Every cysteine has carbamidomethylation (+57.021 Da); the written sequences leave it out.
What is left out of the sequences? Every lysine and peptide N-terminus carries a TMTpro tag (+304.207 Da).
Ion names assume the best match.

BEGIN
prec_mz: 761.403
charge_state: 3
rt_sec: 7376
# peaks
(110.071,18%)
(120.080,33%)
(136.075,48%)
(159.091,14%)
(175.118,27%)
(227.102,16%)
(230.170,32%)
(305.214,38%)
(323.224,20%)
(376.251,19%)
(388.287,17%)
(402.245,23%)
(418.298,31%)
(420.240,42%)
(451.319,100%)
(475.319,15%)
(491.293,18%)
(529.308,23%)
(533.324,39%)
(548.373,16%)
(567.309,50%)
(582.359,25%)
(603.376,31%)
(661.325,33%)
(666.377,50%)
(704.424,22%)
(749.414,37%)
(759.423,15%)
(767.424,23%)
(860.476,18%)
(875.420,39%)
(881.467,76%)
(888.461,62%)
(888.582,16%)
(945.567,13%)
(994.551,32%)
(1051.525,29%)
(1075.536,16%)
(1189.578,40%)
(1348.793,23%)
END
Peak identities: 175.118 -> y1, 402.245 -> y3, 661.325 -> y6, 875.420 -> y8, 1075.536 -> y10, 1189.578 -> y11, 420.240 -> b1, 567.309 -> b2, 666.377 -> b3, 767.424 -> b4, 881.467 -> b5, 994.551 -> b6, 749.414 -> b4-H2O, 120.080 -> imm(F), 305.214 -> whole tag
Best match: DFVTNLVNSLDVGSDNIR
Match confidence: very high
Formula: C92[13C]7H161N25[15N]2O34
Calculated mass: 2281.1875 Da
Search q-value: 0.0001
Protein: Collagen alpha-3(VI) chain (Col6a3, E9PWQ3)
Position in protein: 659-676

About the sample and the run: The sample was obtained from Mus musculus. Experimental condition: material: chondrocytes; extract: total protein (unenriched); fraction: 12. Digestion: trypsin. Instrument for these spectra: Orbitrap Fusion Lumos.